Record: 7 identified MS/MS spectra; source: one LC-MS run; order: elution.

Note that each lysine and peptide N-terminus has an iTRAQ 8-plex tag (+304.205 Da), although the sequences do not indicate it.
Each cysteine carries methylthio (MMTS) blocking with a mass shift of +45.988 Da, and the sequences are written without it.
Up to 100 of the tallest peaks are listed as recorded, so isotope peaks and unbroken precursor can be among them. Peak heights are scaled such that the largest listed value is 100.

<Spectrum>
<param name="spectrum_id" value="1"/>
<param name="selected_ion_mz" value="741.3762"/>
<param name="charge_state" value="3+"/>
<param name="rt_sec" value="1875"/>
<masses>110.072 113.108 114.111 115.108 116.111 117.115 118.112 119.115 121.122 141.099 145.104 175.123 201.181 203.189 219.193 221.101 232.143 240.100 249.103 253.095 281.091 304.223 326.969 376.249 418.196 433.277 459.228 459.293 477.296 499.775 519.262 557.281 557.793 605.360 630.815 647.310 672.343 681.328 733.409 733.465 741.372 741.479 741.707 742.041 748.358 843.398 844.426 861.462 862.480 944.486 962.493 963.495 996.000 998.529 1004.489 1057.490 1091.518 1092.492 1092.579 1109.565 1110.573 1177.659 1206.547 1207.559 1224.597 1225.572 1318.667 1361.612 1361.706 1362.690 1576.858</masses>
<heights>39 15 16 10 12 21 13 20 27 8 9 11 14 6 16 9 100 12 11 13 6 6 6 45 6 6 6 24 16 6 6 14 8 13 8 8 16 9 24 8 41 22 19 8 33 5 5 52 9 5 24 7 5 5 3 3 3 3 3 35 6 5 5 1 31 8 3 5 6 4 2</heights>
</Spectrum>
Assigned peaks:
232.143  y2
418.196  y4
519.262  y5
647.310  y6
748.358  y7
962.493  y9
1109.565  y10
1224.597  y11
376.249  b1
477.296  b2
605.360  b3
733.409  b4
861.462  b5
998.529  b6
499.775  b6^2
557.281  b7^2
630.815  b8^2
681.328  b9^2
996.000  b15^2
844.426  y8-NH3
944.486  y9-H2O
459.293  b2-H2O
672.343  b9-H2O^2
741.372  precursor^3
253.095  internal HD
110.072  immonium H
113.108  reporter
114.111  reporter
115.108  reporter
116.111  reporter
117.115  reporter
118.112  reporter
119.115  reporter
121.122  reporter
741.707  precursor^3+i
742.041  precursor^3+2i
963.495  y9+i
1110.573  y10+i
Sequence: ATQQQHDFTLTQTADGR (confidence 99%)
Modifications: only the fixed ones
Precursor error: +1.7 ppm
Backbone bonds with an ion: 14 of 16
Residues whose order the peaks leave open: A14-D15, G16-R17

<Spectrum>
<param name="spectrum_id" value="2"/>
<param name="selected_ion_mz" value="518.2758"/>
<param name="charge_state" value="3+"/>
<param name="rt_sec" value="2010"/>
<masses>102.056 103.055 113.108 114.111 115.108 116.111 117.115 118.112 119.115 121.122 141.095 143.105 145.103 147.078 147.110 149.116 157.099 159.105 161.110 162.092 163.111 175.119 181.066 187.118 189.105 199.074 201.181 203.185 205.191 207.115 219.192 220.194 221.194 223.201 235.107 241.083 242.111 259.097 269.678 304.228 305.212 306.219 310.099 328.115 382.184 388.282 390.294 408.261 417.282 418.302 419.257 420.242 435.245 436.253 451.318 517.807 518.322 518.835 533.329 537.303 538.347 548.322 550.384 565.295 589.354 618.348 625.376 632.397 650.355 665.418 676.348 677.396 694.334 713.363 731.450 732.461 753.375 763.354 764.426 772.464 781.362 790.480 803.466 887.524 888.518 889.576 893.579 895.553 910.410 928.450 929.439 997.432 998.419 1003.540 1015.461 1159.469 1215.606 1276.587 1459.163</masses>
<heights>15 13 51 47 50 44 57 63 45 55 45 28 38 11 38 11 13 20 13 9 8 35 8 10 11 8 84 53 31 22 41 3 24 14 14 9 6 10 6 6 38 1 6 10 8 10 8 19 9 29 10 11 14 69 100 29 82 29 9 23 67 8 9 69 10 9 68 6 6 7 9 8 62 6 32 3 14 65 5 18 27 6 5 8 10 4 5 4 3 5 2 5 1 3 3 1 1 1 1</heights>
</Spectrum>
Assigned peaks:
451.318  y1
538.347  y2
269.678  y2^2
625.376  y3
772.464  y4
436.253  b1
565.295  b2
694.334  b3
781.362  b4
928.450  b5
1015.461  b6
763.354  b4-H2O
910.410  b5-H2O
408.261  a1
537.303  a2
753.375  a4
102.056  immonium E
305.212  whole tag
113.108  reporter
114.111  reporter
115.108  reporter
116.111  reporter
117.115  reporter
118.112  reporter
119.115  reporter
121.122  reporter
306.219  whole tag+i
Sequence: MEESFSSK (confidence 99%)
Modifications: only the fixed ones
Precursor error: -0.5 ppm
Backbone bonds with an ion: 7 of 7
Residues whose order the peaks leave open: none

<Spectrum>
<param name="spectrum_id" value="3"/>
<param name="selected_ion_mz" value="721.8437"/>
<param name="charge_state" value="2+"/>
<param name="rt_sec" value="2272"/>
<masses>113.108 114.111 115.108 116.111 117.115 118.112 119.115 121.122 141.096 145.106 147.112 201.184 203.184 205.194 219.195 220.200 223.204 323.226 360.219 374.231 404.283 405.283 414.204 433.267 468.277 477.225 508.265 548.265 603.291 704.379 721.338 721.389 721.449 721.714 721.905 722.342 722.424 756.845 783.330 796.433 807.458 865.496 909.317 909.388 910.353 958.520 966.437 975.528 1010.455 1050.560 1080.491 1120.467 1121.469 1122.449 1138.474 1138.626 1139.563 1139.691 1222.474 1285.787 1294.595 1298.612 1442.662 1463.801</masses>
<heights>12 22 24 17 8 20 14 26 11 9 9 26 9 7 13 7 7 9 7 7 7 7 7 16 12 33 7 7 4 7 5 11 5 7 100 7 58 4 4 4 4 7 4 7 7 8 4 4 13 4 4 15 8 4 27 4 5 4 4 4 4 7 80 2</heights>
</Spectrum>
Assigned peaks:
477.225  y4
909.388  y7
433.267  b1
1080.491  b6
405.283  a1
113.108  reporter
114.111  reporter
115.108  reporter
116.111  reporter
117.115  reporter
118.112  reporter
119.115  reporter
121.122  reporter
Sequence: QTWMDNMGR (confidence 90%)
Modifications: only the fixed ones
Precursor error: -1.4 ppm
Backbone bonds with an ion: 4 of 8
Residues whose order the peaks leave open: W3-D5, M7-R9

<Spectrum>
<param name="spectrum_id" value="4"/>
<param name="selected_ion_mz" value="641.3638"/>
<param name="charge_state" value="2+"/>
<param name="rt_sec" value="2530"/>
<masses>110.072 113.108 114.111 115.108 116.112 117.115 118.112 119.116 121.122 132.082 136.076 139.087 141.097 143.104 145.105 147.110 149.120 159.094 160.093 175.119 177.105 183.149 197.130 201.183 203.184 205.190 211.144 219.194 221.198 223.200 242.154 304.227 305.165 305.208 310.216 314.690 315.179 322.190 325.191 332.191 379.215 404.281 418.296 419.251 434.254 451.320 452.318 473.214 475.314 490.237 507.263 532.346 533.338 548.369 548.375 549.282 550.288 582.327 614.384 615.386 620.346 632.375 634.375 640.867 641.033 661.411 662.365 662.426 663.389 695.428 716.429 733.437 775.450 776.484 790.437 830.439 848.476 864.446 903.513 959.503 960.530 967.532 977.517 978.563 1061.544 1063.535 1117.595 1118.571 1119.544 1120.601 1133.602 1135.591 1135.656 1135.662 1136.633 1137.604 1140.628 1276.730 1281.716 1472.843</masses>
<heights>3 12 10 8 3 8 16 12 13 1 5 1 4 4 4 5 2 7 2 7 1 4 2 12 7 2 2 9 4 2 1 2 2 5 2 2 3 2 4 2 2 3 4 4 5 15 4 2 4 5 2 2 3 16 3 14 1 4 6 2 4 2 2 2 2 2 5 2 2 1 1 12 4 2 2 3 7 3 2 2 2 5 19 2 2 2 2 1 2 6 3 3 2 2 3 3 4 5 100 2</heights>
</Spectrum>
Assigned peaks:
175.119  y1
322.190  y2
379.215  y3
507.263  y4
620.346  y5
733.437  y6
848.476  y7
434.254  b1
549.282  b2
662.365  b3
775.450  b4
903.513  b5
960.530  b6
305.165  y2-NH3
490.237  y4-NH3
830.439  y7-H2O
634.375  a3
1281.716  precursor
113.108  reporter
114.111  reporter
115.108  reporter
116.112  reporter
117.115  reporter
118.112  reporter
119.116  reporter
121.122  reporter
550.288  b2+i
Sequence: EDIIQGFR (confidence 90%)
Modifications: only the fixed ones
Precursor error: +7.7 ppm
Backbone bonds with an ion: 7 of 7
Residues whose order the peaks leave open: none

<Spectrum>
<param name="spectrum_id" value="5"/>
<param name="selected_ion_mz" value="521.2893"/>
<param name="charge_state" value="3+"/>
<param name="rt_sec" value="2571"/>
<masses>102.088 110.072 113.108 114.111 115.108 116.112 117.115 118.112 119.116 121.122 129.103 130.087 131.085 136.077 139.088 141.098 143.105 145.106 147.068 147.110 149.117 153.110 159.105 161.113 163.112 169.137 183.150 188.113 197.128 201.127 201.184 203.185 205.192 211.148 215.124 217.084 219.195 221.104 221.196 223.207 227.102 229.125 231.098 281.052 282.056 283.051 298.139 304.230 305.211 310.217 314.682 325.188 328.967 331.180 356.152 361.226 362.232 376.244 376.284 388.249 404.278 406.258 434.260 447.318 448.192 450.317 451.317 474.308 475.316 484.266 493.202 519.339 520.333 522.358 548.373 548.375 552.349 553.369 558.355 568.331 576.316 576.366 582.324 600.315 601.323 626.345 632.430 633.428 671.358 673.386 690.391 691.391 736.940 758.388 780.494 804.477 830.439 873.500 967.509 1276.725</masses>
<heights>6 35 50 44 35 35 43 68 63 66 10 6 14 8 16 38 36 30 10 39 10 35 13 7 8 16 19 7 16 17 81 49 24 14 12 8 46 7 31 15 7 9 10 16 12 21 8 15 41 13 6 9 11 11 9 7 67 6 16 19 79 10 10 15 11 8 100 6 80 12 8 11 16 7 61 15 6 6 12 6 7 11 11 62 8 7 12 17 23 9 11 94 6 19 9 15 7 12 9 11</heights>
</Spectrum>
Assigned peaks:
451.317  y1
600.315  y2
671.358  y3
758.388  y4
362.232  b1
475.316  b2
576.366  b3
691.391  b4
804.477  b5
558.355  b3-H2O
673.386  b4-H2O
873.500  b6-H2O
447.318  a2
548.373  a3
305.211  whole tag
113.108  reporter
114.111  reporter
115.108  reporter
116.112  reporter
117.115  reporter
118.112  reporter
119.116  reporter
121.122  reporter
601.323  y2+i
Sequence: GLTDLSACK (confidence 99%)
Modifications: only the fixed ones
Precursor error: -0.3 ppm
Backbone bonds with an ion: 8 of 8
Residues whose order the peaks leave open: none

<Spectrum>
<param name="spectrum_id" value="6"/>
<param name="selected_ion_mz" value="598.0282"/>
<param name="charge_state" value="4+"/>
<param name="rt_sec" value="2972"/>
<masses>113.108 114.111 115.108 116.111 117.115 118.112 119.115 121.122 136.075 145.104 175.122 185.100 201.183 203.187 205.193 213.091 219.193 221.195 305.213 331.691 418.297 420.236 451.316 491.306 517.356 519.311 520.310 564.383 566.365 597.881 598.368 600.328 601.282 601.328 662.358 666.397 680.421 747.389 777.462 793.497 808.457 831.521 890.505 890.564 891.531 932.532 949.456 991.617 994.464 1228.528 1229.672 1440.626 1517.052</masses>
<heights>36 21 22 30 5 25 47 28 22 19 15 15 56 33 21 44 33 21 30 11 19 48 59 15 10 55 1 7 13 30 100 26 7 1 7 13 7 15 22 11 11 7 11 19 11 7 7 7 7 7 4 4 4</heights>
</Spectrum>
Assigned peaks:
451.316  y1
747.389  y3
949.456  y5
420.236  b1
519.311  b2
1440.626  b11
994.464  b7-H2O
491.306  a2
305.213  whole tag
113.108  reporter
114.111  reporter
115.108  reporter
116.111  reporter
117.115  reporter
118.112  reporter
119.115  reporter
121.122  reporter
520.310  b2+i
Sequence: DVFSGSDTDPDMAFCK (confidence 90%)
Modifications: only the fixed ones
Precursor error: -2.5 ppm
Backbone bonds with an ion: 5 of 15
Residues whose order the peaks leave open: F3-D11, M12-A13, F14-C15

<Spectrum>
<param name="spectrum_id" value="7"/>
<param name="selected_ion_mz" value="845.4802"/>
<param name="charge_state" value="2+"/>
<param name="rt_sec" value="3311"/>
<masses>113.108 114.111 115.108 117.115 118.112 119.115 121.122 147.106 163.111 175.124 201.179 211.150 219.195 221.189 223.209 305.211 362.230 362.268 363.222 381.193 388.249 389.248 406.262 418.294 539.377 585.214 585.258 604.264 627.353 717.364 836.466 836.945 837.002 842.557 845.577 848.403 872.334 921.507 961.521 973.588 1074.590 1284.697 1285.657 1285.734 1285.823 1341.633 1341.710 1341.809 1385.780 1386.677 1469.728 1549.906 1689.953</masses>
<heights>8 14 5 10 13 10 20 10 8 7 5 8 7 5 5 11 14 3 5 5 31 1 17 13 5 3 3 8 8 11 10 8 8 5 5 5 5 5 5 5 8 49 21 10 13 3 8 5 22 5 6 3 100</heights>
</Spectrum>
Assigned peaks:
604.264  y5
717.364  y6
848.403  y7
1284.697  y11
406.262  b1
842.557  b5
973.588  b6
836.466  precursor-H2O^2
1689.953  precursor
305.211  whole tag
113.108  reporter
114.111  reporter
115.108  reporter
117.115  reporter
118.112  reporter
119.115  reporter
121.122  reporter
Sequence: TPLLLMLGQEDR (confidence 90%)
Modifications: only the fixed ones
Precursor error: +1.2 ppm
Backbone bonds with an ion: 4 of 11
Residues whose order the peaks leave open: P2-L5, G8-R12

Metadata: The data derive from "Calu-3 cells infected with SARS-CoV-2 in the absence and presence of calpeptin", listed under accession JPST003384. Sample: Homo sapiens. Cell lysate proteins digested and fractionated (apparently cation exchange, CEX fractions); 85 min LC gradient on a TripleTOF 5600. Sample conditions: strain: Calu-3; material: cells. Peptides were produced with trypsin as the protease. Measured on TripleTOF 5600.